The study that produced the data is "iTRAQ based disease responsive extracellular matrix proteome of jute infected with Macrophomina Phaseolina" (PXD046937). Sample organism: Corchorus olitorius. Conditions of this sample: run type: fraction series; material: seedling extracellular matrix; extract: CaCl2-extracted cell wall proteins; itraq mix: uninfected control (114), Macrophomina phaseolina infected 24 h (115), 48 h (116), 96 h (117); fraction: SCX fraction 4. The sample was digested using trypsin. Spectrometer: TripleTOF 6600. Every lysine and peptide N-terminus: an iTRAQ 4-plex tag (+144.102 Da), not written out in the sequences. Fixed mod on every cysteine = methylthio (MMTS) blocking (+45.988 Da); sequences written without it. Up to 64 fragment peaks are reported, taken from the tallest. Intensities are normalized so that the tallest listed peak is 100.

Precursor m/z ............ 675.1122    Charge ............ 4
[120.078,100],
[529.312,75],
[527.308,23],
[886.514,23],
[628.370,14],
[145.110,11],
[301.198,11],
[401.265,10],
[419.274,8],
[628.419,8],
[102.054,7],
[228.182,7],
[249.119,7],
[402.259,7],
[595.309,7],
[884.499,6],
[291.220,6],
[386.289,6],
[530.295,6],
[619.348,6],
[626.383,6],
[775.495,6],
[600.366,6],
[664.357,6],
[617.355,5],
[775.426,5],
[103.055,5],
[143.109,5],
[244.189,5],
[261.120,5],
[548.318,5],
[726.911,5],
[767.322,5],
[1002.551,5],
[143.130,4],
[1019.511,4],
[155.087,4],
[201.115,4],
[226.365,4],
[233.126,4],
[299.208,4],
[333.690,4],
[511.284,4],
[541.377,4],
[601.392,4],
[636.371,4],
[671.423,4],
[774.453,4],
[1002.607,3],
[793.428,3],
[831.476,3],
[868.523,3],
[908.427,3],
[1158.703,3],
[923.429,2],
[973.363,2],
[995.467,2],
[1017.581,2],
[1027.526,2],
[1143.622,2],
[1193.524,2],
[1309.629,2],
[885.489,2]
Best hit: VGLDVFEDEPYMKPGLAEQK
Match confidence: confident, 99%
Also possible: none
PTMs: only the fixed ones
Calculated mass: 2696.4097 Da
Matched intensity: 62%
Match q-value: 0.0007
Protein's organism: Corchorus olitorius
Stretches of unproven order: V1-G2, L3-D4, F6-D8, Y11-M12, P14-L16
Annotation:
m/z 291.220: y1 +K
m/z 419.274: y2 +Q
m/z 548.318: y3 +E
m/z 619.348: y4 +A
m/z 886.514: y7 +PGL
m/z 1158.703: y8 +K
m/z 726.911: y10^2 +YM
m/z 775.426: y11^2 +P
m/z 301.198: b2 +VG
m/z 529.312: b4 +LD
m/z 628.370: b5 +V
m/z 1019.511: b8 +FED
m/z 401.265: y2-H2O
m/z 530.295: y3-H2O
m/z 636.371: y9-H2O^2
m/z 386.289: a3
m/z 664.357: int. PYMK
m/z 102.054: imm. E
m/z 120.078: imm. F
m/z 145.110: tag ion